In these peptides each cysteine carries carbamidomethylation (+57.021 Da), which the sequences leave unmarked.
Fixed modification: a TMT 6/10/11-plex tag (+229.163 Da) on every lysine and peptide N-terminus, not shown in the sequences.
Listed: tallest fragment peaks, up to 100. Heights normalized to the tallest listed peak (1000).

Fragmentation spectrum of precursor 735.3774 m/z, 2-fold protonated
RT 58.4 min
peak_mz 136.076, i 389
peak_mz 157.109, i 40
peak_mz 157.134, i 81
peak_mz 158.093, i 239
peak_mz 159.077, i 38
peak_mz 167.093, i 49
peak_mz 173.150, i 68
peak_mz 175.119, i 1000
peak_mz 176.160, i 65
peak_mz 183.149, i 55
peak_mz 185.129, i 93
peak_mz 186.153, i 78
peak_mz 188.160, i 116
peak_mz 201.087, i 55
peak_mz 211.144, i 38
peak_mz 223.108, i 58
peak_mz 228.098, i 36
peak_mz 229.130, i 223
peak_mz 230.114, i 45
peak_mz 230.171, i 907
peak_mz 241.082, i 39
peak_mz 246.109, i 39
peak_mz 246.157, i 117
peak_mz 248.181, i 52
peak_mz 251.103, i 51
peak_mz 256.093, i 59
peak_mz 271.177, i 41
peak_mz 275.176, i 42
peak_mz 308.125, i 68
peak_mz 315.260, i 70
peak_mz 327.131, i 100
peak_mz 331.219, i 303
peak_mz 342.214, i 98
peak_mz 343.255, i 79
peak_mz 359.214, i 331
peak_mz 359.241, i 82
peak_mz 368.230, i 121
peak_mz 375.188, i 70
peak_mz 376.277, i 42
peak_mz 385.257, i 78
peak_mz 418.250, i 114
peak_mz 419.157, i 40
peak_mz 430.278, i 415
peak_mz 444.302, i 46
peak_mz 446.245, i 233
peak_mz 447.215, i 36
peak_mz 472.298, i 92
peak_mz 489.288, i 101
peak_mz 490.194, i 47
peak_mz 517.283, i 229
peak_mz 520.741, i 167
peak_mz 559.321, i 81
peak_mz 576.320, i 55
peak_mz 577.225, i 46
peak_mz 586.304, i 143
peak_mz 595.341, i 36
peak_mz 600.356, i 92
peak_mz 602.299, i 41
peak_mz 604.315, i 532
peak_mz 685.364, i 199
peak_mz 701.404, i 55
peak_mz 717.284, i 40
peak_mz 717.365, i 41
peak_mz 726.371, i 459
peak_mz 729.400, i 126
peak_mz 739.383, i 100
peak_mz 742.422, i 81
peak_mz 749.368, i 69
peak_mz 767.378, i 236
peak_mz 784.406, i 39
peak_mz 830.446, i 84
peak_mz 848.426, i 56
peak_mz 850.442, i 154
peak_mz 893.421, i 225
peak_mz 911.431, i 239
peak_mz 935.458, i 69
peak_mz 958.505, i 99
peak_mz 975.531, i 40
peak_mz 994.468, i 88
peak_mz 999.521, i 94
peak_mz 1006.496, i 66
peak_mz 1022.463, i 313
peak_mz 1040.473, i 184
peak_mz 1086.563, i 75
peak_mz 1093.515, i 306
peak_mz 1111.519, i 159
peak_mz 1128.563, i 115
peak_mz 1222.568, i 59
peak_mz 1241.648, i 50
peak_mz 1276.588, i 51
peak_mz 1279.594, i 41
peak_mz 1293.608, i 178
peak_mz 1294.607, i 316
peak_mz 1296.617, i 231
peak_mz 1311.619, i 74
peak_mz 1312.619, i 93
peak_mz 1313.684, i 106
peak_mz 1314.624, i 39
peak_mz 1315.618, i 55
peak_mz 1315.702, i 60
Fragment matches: y1-H2O (157.109), y1-NH3 (158.093), y1 (175.119), y2-NH3 (229.130), cleaved tag (230.171), y2 (246.157), y3-NH3 (342.214), y3 (359.241), y4 (430.278), precursor-H2O++ (726.371), b7-H2O (1022.463), b7 (1040.473), y10 (1093.515), b8 (1111.519)
Ranking:
1) FDSWAGM(ox)ALAR (99%)
PTMs: oxidation on M7
Precursor mass error: +4.5 ppm
Source protein: Calcineurin-binding protein cabin-1 (Cabin1, G3X8Q1)
Precursor neutral mass: 1468.740 Da
Stretches of unproven order: D2-M7
Probably co-isolated: LEQETQQPLR, charge 2, m/z 735.91; its peaks: y3 (385.257), b2 (472.298), b3 (600.356), b4 (729.400), y6 (742.422), b5 (830.446), b6 (958.505), y8 (999.521), b7 (1086.563), y9 (1128.563)

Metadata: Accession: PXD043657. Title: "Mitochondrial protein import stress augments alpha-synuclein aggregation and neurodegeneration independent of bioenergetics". The specimen is from Mus musculus. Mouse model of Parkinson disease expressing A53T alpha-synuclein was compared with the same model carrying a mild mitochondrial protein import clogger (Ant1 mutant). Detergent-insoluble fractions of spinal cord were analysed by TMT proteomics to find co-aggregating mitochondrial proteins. The proteins underwent trypsin digestion. Instrument used: Orbitrap Fusion Lumos.